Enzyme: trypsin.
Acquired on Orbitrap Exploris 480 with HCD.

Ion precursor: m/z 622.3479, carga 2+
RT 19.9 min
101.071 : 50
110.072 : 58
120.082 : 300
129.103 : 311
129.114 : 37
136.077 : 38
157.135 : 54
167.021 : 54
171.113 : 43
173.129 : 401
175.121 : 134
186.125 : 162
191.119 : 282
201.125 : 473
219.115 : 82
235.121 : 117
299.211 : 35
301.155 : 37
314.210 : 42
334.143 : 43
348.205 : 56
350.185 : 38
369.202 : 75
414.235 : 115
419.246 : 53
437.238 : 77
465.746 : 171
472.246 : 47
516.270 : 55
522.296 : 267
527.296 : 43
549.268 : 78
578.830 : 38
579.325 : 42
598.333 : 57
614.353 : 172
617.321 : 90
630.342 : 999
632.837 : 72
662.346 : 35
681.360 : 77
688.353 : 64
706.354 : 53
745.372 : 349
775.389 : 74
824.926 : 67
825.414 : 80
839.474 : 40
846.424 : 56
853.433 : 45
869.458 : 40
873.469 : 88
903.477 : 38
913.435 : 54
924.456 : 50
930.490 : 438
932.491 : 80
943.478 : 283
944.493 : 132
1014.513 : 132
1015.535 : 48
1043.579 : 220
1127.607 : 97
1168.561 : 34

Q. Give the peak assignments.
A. 175.121 [y1 +R] | 630.342 [y5] | 745.372 [y6 +D] | 873.469 [y7 +K] | 437.238 [y7²⁺] | 930.490 [y8 +G] | 465.746 [y8²⁺] | 1043.579 [y9 +L] | 522.296 [y9²⁺] | 578.830 [y10²⁺ +L] | 201.125 [b2 +SL] | 314.210 [b3 +L] | 614.353 [b6 +GKD] | 516.270 [y4-NH3] | 825.414 [b8-NH3] | 173.129 [a2] | 171.113 [internal LG] | 186.125 [internal GK] | 299.211 [internal LGK] | 301.155 [internal GKD] | 414.235 [internal LGKD] | 101.071 [Imm-Q] | 129.114 [Imm-R]

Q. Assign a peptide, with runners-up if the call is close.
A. SLLGKDPMQVR
Estimated probability: 99%
Close rivals: none

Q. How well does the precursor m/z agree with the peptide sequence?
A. The calculated m/z is 622.3450, so the error is +4.7 ppm.